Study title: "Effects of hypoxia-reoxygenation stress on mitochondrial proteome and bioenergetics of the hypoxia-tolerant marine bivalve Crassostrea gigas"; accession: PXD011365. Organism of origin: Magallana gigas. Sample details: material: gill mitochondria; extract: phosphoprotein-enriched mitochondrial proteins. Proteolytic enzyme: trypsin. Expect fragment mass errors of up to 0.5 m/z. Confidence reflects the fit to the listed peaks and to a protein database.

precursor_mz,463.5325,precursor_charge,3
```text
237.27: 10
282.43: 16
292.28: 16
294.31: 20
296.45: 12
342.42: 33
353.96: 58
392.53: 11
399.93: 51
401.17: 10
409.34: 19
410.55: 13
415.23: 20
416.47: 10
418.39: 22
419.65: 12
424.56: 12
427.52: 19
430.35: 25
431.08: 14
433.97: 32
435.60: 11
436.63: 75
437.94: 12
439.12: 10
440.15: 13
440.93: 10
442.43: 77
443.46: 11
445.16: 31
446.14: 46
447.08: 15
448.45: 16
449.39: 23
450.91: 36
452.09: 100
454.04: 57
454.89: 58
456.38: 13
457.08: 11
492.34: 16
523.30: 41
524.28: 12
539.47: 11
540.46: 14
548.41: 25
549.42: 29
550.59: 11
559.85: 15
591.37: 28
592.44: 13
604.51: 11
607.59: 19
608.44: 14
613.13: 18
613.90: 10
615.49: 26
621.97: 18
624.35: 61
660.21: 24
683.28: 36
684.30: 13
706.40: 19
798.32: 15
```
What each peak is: {"294.31": "y2 +M(+15.99)K", "523.30": "y4 +DN", "683.28": "y5 +C(+57.02)", "342.42": "y5²⁺", "798.32": "y6 +D", "399.93": "y6²⁺", "449.39": "y7²⁺ +V", "549.42": "y9²⁺ +AE", "292.28": "b2 +YK", "492.34": "b4 +AE", "591.37": "b5 +V", "296.45": "b5²⁺", "706.40": "b6 +D", "353.96": "b6²⁺", "433.97": "b7²⁺ +C(+57.02)", "548.41": "b9²⁺ +DN", "621.97": "b10²⁺ +M(+15.99)", "524.28": "y4 isotope", "592.44": "b5 isotope", "684.30": "y5 isotope"}
Peptide: YKAEVDC(+57.02)DNM(+15.99)K (prob. 99%)
PTMs: carbamidomethylation on C7 and oxidation on M10
Chemical formula: C56H89N15O22S2
Backbone bonds with an ion: 7 of 10
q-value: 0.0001
From protein: Vacuolar protein sorting-associated protein 13C (CGI_10026852, K1QCU7)
Position in protein: 48-58
Observed mass: 1387.576 Da
Order taken from the database: Y1-K2, A3-E4, D8-N9